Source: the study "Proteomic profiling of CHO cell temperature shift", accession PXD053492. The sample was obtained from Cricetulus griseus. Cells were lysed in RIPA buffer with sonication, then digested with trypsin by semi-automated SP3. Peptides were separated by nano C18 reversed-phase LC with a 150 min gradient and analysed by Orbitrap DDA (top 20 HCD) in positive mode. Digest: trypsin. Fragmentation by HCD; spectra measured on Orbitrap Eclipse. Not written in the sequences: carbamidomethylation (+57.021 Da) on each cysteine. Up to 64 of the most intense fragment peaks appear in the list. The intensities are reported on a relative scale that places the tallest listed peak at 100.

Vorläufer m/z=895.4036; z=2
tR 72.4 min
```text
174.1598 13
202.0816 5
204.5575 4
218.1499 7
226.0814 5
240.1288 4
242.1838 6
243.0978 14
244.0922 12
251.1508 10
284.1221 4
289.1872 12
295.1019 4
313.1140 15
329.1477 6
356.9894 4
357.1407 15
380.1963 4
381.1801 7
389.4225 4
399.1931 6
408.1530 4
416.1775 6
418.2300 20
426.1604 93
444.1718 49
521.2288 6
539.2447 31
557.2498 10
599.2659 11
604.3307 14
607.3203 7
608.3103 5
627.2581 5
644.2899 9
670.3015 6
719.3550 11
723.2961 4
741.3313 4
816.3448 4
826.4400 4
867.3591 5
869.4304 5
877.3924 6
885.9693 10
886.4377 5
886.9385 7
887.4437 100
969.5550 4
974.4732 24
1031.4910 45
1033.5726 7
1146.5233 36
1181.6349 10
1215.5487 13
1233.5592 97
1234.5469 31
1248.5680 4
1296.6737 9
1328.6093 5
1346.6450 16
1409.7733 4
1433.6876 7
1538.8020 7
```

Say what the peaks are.
202.0816,internal-NS
218.1499,y2+
226.0814,internal-EN-H2O
243.0978,b2+
244.0922,internal-EN
284.1221,internal-PAD
289.1872,y3+
329.1477,a3+
357.1407,b3+
416.1775,a4+
418.2300,y4+
426.1604,b4-H2O+
444.1718,b4+
539.2447,b5-H2O+
557.2498,b5+
599.2659,internal-PADSVE
604.3307,y6+
627.2581,b6-NH3+
644.2899,b6+
719.3550,y7+
816.3448,b8+
869.4304,y9-H2O+
887.4437,y9+
974.4732,y10+
1031.4910,y11+
1146.5233,y12+
1215.5487,y13-H2O+
1233.5592,y13+
1346.6450,y14+
1433.6876,y15+

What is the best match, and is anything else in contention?
(+42.01)-AENSLSDGSPADSVEAAK
Certainty: 99%

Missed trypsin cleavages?
Missed sites: 0.

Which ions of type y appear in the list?
y2, y3, y4, y6, y7, y9, y10, y11, y12, y13, y14 and y15.

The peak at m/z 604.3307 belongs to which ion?
m/z 604.3307 represents y6+, namely the last 6 residues (SVEAAK), charge 1+.